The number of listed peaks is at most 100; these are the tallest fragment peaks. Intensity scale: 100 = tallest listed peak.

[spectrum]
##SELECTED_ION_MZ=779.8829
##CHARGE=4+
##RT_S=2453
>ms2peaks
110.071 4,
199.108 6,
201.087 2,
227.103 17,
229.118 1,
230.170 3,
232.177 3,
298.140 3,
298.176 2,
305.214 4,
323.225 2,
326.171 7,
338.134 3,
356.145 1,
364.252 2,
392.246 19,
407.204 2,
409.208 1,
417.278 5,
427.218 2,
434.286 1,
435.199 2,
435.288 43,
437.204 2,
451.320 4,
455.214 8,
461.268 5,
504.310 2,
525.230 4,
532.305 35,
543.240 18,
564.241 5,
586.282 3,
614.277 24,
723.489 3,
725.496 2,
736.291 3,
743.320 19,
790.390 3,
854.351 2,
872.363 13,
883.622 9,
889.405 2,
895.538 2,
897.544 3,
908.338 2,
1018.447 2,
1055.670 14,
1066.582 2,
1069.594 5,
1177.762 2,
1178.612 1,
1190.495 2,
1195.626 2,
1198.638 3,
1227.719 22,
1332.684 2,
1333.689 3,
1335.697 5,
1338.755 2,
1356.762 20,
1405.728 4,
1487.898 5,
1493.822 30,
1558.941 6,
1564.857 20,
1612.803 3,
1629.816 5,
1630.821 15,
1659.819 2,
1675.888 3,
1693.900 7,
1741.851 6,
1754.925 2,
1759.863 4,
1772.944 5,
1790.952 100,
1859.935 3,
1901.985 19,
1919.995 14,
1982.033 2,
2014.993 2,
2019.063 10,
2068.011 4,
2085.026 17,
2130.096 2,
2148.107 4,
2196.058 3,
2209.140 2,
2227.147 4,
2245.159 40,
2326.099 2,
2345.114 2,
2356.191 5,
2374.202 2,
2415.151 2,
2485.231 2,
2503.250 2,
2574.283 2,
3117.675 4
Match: [+304.2071]-SC[+47.9847]AEEPEVEPEAHEGDGDK[+304.2071]K[+304.2071]
Estimated probability: 90%
Modified residues: a TMTpro tag on the N-terminus, trioxidation on C2, a TMTpro tag on K19 and a TMTpro tag on K20
Molecular formula: C111[13C]21H209N27[15N]6O50S
Monoisotopic mass: 3115.5073 Da
Share of listed intensity explained: 67%
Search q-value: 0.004
Protein's organism: Rattus norvegicus
Annotation:
110.071: immonium H
199.108: EP-CO internal
201.087: AE internal
227.103: EP internal
229.118: EV internal
298.140: PEA internal
305.214: cleaved tag
326.171: PEV internal
338.134: EEP-H2O internal
356.145: EEP internal
364.252: a1
392.246: b1
435.199: PEAH internal
451.320: y1
455.214: EPEV internal
525.230: b2-H2O
543.240: b2
564.241: PEAHE internal
586.282: a3
614.277: b3
743.320: b4
854.351: b5-H2O
872.363: b5
883.622: y2
889.405: b19³⁺
1055.670: y4
1227.719: y6
1338.755: y7-H2O
1356.762: y7
1493.822: y8
1564.857: y9
1675.888: y10-H2O
1693.900: y10
1772.944: y11-H2O
1790.952: y11
1901.985: y12-H2O
1919.995: y12
2019.063: y13
2130.096: y14-H2O
2148.107: y14
2227.147: y15-H2O
2245.159: y15
2356.191: y16-H2O
2374.202: y16
2485.231: y17-H2O
2503.250: y17
2574.283: y18

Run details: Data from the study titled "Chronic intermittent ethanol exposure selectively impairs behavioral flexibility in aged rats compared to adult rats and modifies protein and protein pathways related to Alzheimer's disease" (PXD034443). Sampled organism(s): Rattus norvegicus. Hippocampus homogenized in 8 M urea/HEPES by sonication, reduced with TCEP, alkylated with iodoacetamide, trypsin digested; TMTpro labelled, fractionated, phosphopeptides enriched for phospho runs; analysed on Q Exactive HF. Sample details: material: hippocampus; time: aged (70 weeks old at start); tmt mix: ethanol gavage and water gavage rats; fraction: 6. Digested with trypsin. Measured on Q Exactive HF.